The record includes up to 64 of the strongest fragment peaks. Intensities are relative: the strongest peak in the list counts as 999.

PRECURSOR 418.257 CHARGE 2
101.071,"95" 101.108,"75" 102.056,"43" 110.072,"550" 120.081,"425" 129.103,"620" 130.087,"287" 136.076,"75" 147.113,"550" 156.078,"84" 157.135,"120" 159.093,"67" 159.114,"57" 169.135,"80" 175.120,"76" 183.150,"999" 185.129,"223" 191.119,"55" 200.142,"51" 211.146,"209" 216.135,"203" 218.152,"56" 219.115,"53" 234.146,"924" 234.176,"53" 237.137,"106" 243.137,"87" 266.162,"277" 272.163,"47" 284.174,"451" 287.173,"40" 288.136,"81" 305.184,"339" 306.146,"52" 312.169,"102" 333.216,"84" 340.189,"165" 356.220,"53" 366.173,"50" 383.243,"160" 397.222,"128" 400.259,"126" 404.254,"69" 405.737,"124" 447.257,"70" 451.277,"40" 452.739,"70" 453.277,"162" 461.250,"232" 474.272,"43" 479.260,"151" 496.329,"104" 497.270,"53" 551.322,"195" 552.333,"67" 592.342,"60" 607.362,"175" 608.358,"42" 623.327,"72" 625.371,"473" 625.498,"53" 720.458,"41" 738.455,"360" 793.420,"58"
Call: PIEIVHK
Chance of being right: 99%
Formula: C39H66N10O10
Explained intensity: 53%
Observed mass: 834.499 Da
Residues the ladder does not order: none
Fragment ions: a2 at 183.150, y1-H2O at 129.103, imm. H at 110.072, y1 at 147.113, y5 at 625.371, y2 at 284.174, y6 at 738.455, y1-NH3 at 130.087, y2-H2O at 266.162, b2 at 211.146, y5-H2O at 607.362, b3 at 340.189, b4 at 453.277, y3 at 383.243, int(VH) at 237.137, y4 at 496.329, int(IE) at 243.137, imm. K at 101.108, int(IEI) at 356.220, imm. E at 102.056

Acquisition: Sampled organism(s): Saccharomyces cerevisiae. Cleavage enzyme: trypsin. The experiment used HCD for fragmentation.